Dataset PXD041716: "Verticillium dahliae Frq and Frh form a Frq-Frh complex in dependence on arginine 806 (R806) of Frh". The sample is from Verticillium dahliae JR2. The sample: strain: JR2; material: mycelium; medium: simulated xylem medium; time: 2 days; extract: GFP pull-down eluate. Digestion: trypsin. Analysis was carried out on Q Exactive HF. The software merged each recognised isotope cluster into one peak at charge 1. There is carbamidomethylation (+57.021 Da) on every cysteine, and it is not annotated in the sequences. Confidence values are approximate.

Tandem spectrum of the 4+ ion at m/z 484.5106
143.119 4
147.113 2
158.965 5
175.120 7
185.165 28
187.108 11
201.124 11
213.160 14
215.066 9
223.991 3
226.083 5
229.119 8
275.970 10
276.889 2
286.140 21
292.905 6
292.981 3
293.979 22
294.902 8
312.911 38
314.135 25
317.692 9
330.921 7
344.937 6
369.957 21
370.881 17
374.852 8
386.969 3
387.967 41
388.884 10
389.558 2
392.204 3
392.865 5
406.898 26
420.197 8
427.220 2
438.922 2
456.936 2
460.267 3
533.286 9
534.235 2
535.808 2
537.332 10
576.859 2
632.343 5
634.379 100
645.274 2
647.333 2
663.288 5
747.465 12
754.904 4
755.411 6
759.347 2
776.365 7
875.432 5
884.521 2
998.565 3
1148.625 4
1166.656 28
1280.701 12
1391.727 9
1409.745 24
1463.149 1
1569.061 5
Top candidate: (ac)-GDVLVENPANHIPPHKR (99%)
PTMs: acetylation on the N-terminus
Chemical formula: C85H135N27O25
Precursor error: +0.5 ppm
Explained intensity: 55%
Bond coverage: 12 of 16
From protein: 26S proteasome regulatory subunit 6B homolog (BJF96_g4195, A0A2J8D1C0)
Species: Verticillium dahliae
Observed mass: 1934.013 Da
Fragment matches:
175.120: y1
537.332: y4
634.379: y5
317.692: y5(2+)
747.465: y6
884.521: y7
998.565: y8
1166.656: y10
389.558: y10(3+)
1280.701: y11
1409.745: y12
754.904: y13(2+)
215.066: b2
314.135: b3
427.220: b4
632.343: y11-17(2+)
1391.727: y12-18
286.140: a3
185.165: internal VL-28
201.124: internal VE-28
213.160: internal VL
229.119: internal VE
420.197: internal PANH
460.267: internal PPHK
533.286: internal PANHI
755.411: y13(2+) iso1